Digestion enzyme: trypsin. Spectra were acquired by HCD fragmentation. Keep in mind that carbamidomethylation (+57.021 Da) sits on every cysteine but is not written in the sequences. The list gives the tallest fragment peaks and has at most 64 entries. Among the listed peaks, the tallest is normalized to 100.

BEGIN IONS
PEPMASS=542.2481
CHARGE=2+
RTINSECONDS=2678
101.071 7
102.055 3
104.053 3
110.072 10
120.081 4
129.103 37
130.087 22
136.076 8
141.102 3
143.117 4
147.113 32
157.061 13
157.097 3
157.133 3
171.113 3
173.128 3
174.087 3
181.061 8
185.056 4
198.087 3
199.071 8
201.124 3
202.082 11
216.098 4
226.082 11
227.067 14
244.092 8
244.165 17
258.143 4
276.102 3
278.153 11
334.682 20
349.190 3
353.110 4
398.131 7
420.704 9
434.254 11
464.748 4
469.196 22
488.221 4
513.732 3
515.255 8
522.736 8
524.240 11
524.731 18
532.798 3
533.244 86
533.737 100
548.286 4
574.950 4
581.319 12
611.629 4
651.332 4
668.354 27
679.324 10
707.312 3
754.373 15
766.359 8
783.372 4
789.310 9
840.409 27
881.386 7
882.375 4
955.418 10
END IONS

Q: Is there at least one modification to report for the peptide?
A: Modifications to report: none.

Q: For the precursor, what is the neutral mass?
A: In daltons, 1082.482, from (m/z − 1.00728) × 2.

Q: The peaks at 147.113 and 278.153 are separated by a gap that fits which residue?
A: They sit 131.040 apart, and that matches methionine (M) (residue mass 131.040).

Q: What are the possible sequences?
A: QDGDSFRMK (prob. 0.99)

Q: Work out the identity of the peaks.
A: 101.071 is a1 | 104.053 is Imm-M | 120.081 is Imm-F | 129.103 is y1-H2O | 130.087 is y1-NH3 | 147.113 is y1 | 216.098 is a2 | 226.082 is b2-H2O | 227.067 is b2-NH3 | 244.092 is b2 | 278.153 is y2 | 334.682 is y5++ | 398.131 is b4-H2O | 420.704 is y7++ | 434.254 is y3 | 469.196 is b8++ | 533.244 is parent-H2O++ | 533.737 is parent-NH3++ | 581.319 is y4 | 651.332 is y5-NH3 | 668.354 is y5 | 766.359 is y6-NH3 | 783.372 is y6 | 789.310 is b7-NH3 | 840.409 is y7 | 955.418 is y8

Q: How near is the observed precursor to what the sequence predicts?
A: The theoretical value, m/z 542.2480, yields a relative error of +0.1 ppm.

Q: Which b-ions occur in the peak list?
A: b2 and b8.

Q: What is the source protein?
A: Cytoplasmic dynein 1 heavy chain 1 (DYNC1H1, Q14204), residues 684 to 692.